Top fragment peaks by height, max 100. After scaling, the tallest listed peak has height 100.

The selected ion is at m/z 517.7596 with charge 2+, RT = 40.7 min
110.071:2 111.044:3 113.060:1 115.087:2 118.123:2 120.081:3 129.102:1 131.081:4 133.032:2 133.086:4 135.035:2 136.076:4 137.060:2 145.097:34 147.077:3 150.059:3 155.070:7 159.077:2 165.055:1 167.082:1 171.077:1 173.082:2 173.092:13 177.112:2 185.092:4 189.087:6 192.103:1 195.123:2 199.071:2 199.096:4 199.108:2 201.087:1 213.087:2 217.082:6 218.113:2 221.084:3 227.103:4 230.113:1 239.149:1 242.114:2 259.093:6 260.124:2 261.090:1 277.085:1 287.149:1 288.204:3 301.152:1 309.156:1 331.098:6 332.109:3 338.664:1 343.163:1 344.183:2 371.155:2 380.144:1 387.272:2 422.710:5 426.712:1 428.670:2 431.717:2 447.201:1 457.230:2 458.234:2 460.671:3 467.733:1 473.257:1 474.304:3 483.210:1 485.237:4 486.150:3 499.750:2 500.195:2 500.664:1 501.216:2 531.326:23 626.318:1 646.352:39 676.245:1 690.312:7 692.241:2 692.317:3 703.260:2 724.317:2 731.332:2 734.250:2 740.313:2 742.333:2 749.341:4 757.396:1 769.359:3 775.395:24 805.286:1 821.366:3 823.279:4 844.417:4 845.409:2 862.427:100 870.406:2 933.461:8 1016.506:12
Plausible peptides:
- TASEDGSVRL - 0.99
Modifications: none | Molecular formula: C41H71N13O18 | Calculated mass: 1033.5040 Da | Intensity explained: 61% | Bonds covered: 8 of 9 | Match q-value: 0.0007 | From protein: Telomerase protein component 1 (TEP1, Q99973) | Location: 2255-2264 | Protein's organism: Homo sapiens
Assignments:
288.204	y2
387.272	y3
474.304	y4
531.326	y5
646.352	y6
775.395	y7
862.427	y8
431.717	y8 2+
933.461	y9
173.092	b2
260.124	b3
844.417	y8-H2O
422.710	y8-H2O 2+
458.234	y9-H2O 2+
242.114	b3-H2O
371.155	b4-H2O
145.097	a2
131.081	AS-CO internal
159.077	AS internal
189.087	SE-CO internal
199.071	SE-H2O internal
217.082	SE internal
332.109	SED internal

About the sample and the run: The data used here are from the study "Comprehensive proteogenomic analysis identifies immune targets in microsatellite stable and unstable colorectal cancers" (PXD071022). Sample source (organism): Homo sapiens. Protease digestion: not performed. Acquisition instrument: Orbitrap Ascend.